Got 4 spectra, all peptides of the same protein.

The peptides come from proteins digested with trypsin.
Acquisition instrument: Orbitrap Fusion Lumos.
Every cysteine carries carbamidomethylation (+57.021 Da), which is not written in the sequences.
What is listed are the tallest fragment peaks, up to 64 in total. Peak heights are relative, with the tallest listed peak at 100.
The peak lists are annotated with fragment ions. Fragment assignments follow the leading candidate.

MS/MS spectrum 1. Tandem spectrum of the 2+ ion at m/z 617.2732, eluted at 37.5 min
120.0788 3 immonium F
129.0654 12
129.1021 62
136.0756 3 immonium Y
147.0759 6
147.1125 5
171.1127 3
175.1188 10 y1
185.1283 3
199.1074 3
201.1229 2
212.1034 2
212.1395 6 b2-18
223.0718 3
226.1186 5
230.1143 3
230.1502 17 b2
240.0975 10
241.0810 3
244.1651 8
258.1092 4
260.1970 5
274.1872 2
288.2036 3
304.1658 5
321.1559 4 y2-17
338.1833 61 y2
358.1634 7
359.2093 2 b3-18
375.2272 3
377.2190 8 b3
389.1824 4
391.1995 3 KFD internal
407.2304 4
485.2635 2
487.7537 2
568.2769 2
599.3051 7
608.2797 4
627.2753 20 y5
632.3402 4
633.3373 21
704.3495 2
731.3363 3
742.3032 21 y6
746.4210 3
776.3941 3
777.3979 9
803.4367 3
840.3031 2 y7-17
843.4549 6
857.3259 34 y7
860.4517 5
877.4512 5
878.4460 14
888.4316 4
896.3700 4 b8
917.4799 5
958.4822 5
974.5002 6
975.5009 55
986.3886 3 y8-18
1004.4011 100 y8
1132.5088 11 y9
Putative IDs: {"TKFDDSSDYR": 0.99}
Probable second peptide in the scan: EQPTGSPQYPK, charge 2, m/z 616.30; its peaks: y1 147.11, y2 244.17, b2 258.11, y3 407.23, y5 632.34, y7 776.39, y9 974.50

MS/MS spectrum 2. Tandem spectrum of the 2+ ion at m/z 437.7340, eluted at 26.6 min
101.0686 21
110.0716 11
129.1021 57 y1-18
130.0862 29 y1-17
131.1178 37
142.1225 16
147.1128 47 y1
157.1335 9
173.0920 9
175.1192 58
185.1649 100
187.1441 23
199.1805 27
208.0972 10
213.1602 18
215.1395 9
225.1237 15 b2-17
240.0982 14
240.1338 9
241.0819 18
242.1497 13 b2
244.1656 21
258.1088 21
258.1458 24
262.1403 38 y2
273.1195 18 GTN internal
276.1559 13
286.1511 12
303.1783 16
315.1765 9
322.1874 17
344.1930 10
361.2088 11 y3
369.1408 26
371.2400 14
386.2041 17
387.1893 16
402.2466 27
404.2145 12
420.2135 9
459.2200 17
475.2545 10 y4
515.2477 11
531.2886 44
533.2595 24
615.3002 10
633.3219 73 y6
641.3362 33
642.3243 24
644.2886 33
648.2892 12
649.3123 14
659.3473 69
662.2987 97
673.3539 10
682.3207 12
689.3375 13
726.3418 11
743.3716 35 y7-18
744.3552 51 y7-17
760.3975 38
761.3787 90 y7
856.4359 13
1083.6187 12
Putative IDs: {"LQGTNVDK": 0.99}

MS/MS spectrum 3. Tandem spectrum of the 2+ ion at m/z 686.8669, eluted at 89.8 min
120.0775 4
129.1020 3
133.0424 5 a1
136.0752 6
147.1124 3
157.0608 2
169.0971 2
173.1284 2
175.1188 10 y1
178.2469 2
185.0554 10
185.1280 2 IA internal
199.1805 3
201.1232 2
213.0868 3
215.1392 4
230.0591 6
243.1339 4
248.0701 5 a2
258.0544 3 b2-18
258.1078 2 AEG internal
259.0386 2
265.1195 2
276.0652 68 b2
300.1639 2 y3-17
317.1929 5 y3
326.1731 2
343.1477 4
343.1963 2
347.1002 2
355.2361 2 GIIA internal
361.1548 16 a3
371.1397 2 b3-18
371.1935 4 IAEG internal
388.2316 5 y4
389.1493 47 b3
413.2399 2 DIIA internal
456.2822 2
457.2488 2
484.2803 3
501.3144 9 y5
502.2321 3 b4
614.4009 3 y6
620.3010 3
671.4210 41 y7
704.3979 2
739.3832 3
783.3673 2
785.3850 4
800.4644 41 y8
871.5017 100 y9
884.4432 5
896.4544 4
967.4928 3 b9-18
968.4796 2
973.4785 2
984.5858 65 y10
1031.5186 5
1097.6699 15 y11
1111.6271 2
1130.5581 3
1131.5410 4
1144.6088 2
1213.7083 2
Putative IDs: {"CDIIAEGIIAAAR": 0.99}

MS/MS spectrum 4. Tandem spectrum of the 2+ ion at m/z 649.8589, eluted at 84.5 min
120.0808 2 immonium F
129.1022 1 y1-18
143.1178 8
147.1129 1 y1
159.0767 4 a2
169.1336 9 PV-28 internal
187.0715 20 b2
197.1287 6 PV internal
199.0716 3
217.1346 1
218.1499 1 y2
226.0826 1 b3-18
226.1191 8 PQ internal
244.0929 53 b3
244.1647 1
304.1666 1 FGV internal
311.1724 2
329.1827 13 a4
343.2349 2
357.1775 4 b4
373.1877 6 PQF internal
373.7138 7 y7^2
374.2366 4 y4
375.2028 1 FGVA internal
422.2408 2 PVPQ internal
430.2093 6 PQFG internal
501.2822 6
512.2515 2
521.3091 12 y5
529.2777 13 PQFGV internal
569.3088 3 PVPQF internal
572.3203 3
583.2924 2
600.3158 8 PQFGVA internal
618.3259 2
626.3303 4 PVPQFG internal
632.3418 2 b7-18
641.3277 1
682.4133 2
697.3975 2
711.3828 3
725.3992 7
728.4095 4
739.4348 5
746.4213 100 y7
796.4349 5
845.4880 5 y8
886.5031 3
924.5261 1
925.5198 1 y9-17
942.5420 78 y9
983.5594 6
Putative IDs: {"DAGIPVPQFGVAK": 0.99}
Probable second peptide in the scan: LSDPFGPELPVK, charge 2, m/z 649.85; its peaks: y3 343.23, y6 682.41, y7 739.43, y8 886.50, y9 983.56

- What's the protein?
  Succinate--CoA ligase [ADP-forming] subunit beta, mitochondrial (g.22201, A0A1B6FSU6, Cuerna arida).

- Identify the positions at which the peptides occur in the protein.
  DAGIPVPQFGVAK (52-64), TKFDDSSDYR (260-269), CDIIAEGIIAAAR (369-381), LQGTNVDK (393-400).

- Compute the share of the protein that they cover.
  The protein has 448 residues and they cover 44 of them (10%).